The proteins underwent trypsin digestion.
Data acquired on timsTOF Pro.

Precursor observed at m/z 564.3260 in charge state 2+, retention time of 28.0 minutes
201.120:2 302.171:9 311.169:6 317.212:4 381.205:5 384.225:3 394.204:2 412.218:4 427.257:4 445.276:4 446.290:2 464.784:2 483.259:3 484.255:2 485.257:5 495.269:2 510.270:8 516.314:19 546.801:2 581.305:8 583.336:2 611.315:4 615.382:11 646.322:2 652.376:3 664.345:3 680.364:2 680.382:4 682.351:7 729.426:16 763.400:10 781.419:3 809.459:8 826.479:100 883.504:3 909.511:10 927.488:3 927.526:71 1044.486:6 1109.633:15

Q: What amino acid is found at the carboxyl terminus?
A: K, that is, lysine.

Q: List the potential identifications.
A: TVTPNVAQAVK
Reliability: very high
Runners-up: none

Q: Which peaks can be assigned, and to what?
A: 302.17 b3, 311.17 PNV internal, 412.22 VTPN internal, 445.28 y4, 510.27 PNVAQ internal, 516.31 y5, 581.31 PNVAQA internal, 615.38 y6, 729.43 y7, 809.46 y8-NH3, 826.48 y8, 909.51 y9-H2O, 927.53 y9

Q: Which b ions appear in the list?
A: b3.

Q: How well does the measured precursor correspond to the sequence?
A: From the calculated m/z, 564.3246, an error of +2.5 ppm follows.

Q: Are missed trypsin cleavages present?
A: Missed sites: 0.

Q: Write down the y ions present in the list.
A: y4, y5, y6, y7, y8 and y9.